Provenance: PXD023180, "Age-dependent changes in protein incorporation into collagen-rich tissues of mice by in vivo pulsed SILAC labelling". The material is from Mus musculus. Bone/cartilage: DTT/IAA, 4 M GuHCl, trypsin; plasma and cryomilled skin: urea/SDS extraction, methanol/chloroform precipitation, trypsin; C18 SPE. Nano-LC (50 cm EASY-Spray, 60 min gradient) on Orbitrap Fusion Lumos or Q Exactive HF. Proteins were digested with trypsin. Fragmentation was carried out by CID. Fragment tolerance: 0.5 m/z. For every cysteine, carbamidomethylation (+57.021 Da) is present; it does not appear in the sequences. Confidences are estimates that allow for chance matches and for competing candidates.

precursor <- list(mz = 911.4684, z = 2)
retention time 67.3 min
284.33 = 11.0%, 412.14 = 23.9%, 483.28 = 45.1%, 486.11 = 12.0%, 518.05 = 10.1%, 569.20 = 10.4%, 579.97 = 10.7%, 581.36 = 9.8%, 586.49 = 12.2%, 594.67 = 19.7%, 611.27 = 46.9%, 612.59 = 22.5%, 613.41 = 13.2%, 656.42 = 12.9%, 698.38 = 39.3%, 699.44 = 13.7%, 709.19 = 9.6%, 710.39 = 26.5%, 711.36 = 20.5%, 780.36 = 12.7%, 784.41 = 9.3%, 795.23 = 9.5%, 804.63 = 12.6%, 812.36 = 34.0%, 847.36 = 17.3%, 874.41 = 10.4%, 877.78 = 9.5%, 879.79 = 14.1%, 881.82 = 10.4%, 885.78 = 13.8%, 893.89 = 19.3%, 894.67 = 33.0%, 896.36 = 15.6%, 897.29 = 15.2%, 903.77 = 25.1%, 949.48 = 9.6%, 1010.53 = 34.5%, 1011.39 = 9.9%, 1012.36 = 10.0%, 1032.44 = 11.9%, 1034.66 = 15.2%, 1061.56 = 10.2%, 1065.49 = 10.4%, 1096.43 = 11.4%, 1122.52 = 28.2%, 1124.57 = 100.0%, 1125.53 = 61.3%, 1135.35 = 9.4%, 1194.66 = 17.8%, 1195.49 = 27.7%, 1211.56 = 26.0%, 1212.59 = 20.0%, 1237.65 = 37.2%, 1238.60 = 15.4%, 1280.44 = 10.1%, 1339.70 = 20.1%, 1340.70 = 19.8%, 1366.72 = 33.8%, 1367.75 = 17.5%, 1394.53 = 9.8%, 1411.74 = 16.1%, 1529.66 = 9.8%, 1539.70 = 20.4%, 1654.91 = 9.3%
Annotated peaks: 284.33 is y2 +MK[Label:13C(6)], 412.14 is y3 +Q, 483.28 is y4 +A, 611.27 is y5 +Q, 710.39 is y6 +V, 896.36 is y7 +W, 1010.53 is y8 +N, 1124.57 is y9 +N, 1237.65 is y10 +I, 1366.72 is y11 +E, 804.63 is y13++ +LQ, 698.38 is b6, 812.36 is b7 +N, 1211.56 is b10 +NWV, 1339.70 is b11 +Q, 1194.66 is b10-NH3, 784.41 is a7, 699.44 is b6 isotope, 1011.39 is y8 isotope, 1125.53 is y9 isotope, 1212.59 is b10 isotope, 1238.60 is y10 isotope, 1340.70 is b11 isotope, 1367.75 is y11 isotope
Best candidate: VDLQEINNWVQAQMK[Label:13C(6)] [99%]
Modified residues: a heavy SILAC label on K15
Precursor mass error: +2.0 ppm
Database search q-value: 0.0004
Observed mass: 1820.922 Da